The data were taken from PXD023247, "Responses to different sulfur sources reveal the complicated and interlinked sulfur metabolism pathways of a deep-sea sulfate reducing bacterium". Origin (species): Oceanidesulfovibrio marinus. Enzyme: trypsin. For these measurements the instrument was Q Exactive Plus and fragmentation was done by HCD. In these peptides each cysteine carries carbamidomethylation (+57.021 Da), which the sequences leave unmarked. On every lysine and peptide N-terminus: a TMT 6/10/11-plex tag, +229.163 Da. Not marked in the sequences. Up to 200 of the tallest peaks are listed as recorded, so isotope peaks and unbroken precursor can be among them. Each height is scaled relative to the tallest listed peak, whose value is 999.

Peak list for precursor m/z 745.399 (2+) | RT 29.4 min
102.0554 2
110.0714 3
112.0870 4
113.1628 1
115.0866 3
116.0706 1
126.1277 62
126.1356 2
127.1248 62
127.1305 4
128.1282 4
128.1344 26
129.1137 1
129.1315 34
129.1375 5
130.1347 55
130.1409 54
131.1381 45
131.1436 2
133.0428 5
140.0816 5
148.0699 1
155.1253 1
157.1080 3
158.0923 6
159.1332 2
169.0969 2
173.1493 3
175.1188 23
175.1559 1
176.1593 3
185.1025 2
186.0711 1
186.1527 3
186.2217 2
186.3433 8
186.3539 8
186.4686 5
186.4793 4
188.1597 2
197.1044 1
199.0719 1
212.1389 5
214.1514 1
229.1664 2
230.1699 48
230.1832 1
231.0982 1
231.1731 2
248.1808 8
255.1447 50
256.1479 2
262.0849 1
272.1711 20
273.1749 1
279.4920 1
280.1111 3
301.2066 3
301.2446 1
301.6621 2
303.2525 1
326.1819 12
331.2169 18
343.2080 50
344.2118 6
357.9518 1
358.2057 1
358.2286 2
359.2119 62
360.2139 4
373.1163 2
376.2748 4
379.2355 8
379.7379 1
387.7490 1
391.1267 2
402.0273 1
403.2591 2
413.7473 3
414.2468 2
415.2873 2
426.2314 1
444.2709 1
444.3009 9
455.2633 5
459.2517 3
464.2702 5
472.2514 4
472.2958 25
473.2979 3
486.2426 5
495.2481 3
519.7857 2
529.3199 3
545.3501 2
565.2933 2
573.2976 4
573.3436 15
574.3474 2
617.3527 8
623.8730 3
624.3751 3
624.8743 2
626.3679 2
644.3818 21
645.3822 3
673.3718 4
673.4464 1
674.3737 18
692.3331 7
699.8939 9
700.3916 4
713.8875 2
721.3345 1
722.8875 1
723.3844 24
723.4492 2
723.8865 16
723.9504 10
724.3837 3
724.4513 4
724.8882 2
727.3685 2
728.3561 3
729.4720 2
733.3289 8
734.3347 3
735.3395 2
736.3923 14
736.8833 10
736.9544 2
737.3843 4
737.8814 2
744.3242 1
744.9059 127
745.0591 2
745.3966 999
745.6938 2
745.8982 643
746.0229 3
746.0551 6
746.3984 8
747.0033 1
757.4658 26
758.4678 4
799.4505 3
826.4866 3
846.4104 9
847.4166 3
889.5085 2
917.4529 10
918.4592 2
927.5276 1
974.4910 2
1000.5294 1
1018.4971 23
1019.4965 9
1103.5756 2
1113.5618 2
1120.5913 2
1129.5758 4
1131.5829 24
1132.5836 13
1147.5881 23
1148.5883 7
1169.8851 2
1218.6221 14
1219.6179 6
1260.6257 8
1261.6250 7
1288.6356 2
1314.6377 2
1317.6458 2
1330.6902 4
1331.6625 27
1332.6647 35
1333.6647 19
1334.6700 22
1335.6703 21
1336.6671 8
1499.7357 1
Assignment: EITALCTEAPR
Certainty: 0.99
Other contenders: none
Molecular formula: C60[13C]4H109N16[15N]O21S
Calculated mass: 1488.7809 Da
Backbone bonds with an ion: 10 of 10
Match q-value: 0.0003
Observed mass: 1488.783 Da
Fragment matches:
ion	m/z
immonium E	102.06
immonium R-NH3	112.09
reporter	126.13
reporter	126.14
reporter	127.12
reporter	127.13
reporter	128.13
reporter	128.13
immonium R	129.11
reporter	129.13
reporter	129.14
reporter	130.13
reporter	130.14
reporter	131.14
reporter	131.14
immonium C(cam)	133.04
y(1)-H2O	157.11
y(1)-NH3	158.09
internal AP	169.10
y(1)	175.12
cleaved tag	230.17
internal TE	231.10
cleaved tag isotope	231.17
y(2)-NH3	255.14
y(2)-NH3 isotope	256.15
internal CT	262.08
y(2)	272.17
y(2) isotope	273.17
y(3)-NH3	326.18
a(1)	331.22
y(3)	343.21
y(3) isotope	344.21
b(1)	359.21
b(1) isotope	360.21
internal CTE-H2O	373.12
internal CTE	391.13
a(2)	444.30
y(4)	472.25
b(2)	472.30
b(2) isotope	473.30
a(3)	545.35
y(5)	573.30
b(3)	573.34
b(3) isotope	574.35
b(4)-H2O	626.37
b(4)	644.38
b(4) isotope	645.38
a(5)	729.47
y(6)	733.33
y(6) isotope	734.33
y(6) 2nd isotope	735.34
precursor-H2O 2+	736.39
precursor-NH3 2+	736.88
precursor-NH3 2+ isotope	737.38
precursor-NH3 2+ 2nd isotope	737.88
precursor 2+	745.40
precursor 2+ isotope	745.90
precursor 2+ 2nd isotope	746.40
b(5)	757.47
b(5) isotope	758.47
y(7)	846.41
y(7) isotope	847.42
y(8)	917.45
y(8) isotope	918.46
b(7)-H2O	1000.53
y(9)	1018.50
y(9) isotope	1019.50
y(10)-H2O	1113.56
b(8)-H2O	1129.58
y(10)	1131.58
y(10) isotope	1132.58
b(8)	1147.59
b(8) isotope	1148.59
b(9)	1218.62
b(9) isotope	1219.62